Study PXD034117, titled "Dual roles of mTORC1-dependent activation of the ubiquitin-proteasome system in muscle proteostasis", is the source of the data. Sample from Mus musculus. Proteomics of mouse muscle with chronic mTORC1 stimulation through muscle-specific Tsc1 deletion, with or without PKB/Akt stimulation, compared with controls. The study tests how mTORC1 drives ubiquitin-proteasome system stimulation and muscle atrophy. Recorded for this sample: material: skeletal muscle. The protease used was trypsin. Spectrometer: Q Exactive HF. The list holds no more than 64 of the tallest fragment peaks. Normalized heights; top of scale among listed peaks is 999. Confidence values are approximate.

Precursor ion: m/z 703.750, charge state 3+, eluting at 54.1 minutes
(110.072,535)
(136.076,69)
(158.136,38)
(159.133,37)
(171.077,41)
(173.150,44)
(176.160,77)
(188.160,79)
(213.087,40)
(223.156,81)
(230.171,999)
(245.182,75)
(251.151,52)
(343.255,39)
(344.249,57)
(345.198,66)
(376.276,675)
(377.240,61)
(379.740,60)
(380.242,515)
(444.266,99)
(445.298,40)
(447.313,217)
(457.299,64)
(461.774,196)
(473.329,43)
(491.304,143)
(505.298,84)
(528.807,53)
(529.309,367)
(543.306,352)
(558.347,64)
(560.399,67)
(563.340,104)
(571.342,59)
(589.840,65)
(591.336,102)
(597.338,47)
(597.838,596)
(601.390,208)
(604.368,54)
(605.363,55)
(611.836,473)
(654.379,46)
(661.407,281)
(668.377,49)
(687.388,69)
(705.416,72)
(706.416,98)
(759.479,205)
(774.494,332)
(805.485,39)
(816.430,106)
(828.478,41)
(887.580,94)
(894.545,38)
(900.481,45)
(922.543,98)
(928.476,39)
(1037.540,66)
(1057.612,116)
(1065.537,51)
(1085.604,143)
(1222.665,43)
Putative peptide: [+229.1629]-GK[+229.1629]DYYHILGIDK[+229.1629] (99%)
Modifications: a TMT 6/10/11-plex tag on the N-terminus, a TMT 6/10/11-plex tag on K2 and a TMT 6/10/11-plex tag on K12; Chemical formula: C90[13C]12H160N19[15N]3O25; Calculated mass: 2108.2239 Da; Explained intensity: 59%; Bond coverage: 8 of 11; Protein: DnaJ homolog subfamily B member 4 (Dnajb4, Q9D832); Taxon: Mus musculus; Stretches of unproven order: G1-D3, G9-I10
What each peak is: 110.072 -> H immonium | 136.076 -> Y immonium | 223.156 -> HI-CO internal | 230.171 -> tag ion | 251.151 -> HI internal | 376.276 -> y1 | 380.242 -> b3++ | 461.774 -> b4++ | 491.304 -> y2 | 543.306 -> b5++ | 611.836 -> b6++ | 661.407 -> y4 | 668.377 -> b7++ | 759.479 -> b3 | 774.494 -> y5 | 887.580 -> y6 | 894.545 -> a4 | 922.543 -> b4 | 1057.612 -> a5 | 1085.604 -> b5 | 1222.665 -> b6